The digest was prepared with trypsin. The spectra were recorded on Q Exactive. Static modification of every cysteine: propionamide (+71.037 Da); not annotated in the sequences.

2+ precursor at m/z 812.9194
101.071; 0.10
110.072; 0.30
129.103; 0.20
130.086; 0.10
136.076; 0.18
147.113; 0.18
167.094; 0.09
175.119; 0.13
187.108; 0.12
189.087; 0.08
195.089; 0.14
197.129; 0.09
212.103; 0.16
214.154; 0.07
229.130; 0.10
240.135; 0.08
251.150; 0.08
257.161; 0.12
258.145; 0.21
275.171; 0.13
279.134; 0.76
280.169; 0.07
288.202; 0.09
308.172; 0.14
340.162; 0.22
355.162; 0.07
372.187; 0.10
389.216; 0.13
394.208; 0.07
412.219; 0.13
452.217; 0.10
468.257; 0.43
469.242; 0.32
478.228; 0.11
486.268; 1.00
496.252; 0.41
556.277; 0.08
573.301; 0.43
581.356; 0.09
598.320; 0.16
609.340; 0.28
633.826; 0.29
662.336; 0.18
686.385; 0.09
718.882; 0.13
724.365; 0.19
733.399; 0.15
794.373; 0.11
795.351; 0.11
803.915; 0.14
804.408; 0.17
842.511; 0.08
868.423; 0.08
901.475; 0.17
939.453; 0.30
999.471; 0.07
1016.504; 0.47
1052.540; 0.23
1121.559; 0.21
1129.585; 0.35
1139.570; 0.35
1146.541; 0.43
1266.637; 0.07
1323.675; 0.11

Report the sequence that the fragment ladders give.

Precursor m/z 812.9194, charge 2+, neutral mass 1623.824 Da.

Stepping through the y ions from the C-terminus, beginning from water plus a proton (19.018):
y1 147.113: +128.095 = K
y2 275.171: +128.058 = Q
y3 389.216: +114.045 = N
y4 486.268: +97.052 = P
y5 573.301: +87.033 = S
y6 686.385: +113.084 = L/I
y ion 901.475: +215.090 = a mass that would fit N + T, or Q + S
y ion 1016.504: +115.029 = D
y ion 1129.585: +113.081 = L/I
y ion 1266.637: +137.052 = H
y ion 1323.675: +57.038 = G
Intact peptide (MH+) less the final y ion: 301.16 = a stretch of undetermined residues

Reading the b ions from the N-terminus, with a proton (1.007) as the start:
b2 189.087: +188.080 = a mass that would fit G + M, or S + T
b ion 496.252: +307.165 = a stretch of undetermined residues
b ion 609.340: +113.088 = L/I
b ion 724.365: +115.025 = D
b ion 868.423: +144.058 = a mass that would fit G + S
b ion 939.453: +71.030 = A
b ion 1052.540: +113.087 = L/I
b ion 1139.570: +87.030 = S

The complement of y 1323.675 lies 113.08 from b 189.087: L/I

These singly charged ions give only part of the sequence: (188.080 Da)LGHLD(144.058 Da)ALSPNQK. Any L could be I.

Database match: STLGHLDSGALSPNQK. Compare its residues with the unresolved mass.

188.080: ST, 188.080 by calculation
144.058: SG, 144.053 by calculation
Its calculated mass is 1623.822 Da, and the precursor gives 1623.824.

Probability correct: 0.99
Ions assigned: [(147.113, "y1"), (275.171, "y2"), (389.216, "y3"), (486.268, "y4"), (573.301, "y5"), (686.385, "y6"), (901.475, "y9"), (1016.504, "y10"), (1129.585, "y11"), (1266.637, "y12"), (633.826, "y12²⁺"), (1323.675, "y13"), (662.336, "y13²⁺"), (718.882, "y14²⁺"), (189.087, "b2"), (496.252, "b5"), (609.340, "b6"), (724.365, "b7"), (868.423, "b9"), (939.453, "b10"), (1052.540, "b11"), (1139.570, "b12"), (129.103, "y1-H2O"), (130.086, "y1-NH3"), (257.161, "y2-H2O"), (258.145, "y2-NH3"), (372.187, "y3-NH3"), (468.257, "y4-H2O"), (469.242, "y4-NH3"), (556.277, "y5-NH3"), (999.471, "y10-NH3"), (1121.559, "b12-H2O"), (803.915, "p-H2O²⁺"), (804.408, "p-NH3²⁺"), (167.094, "int GH-CO"), (195.089, "int GH"), (212.103, "int PN"), (251.150, "int HL"), (308.172, "int LGH"), (340.162, "int PNQ"), (412.219, "int LSPN"), (101.071, "imm. Q"), (110.072, "imm. H")]